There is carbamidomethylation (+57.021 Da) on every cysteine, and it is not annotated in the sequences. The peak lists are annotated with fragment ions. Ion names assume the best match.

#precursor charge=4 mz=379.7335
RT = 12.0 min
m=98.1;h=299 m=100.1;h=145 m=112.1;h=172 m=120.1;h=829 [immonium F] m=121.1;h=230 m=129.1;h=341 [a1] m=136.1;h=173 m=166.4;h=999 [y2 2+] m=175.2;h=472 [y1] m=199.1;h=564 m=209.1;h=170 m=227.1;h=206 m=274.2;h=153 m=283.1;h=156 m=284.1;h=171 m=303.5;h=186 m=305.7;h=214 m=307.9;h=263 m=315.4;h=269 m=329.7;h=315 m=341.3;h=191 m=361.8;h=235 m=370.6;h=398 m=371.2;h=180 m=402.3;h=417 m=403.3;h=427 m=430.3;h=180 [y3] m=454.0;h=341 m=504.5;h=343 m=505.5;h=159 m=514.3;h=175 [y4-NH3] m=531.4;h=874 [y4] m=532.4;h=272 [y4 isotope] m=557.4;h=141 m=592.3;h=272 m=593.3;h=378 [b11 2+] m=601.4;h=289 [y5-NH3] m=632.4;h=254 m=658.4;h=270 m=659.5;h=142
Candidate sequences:
1) RTVPILFASTVRR [medium, 65%]
2) something else [very low, 35%]
Observed mass: 1514.905 Da

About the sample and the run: The protein sample was treated with trypsin for digestion. The measurements were made on Orbitrap Eclipse. Fragments were measured at unit resolution, so match them within 0.5 m/z.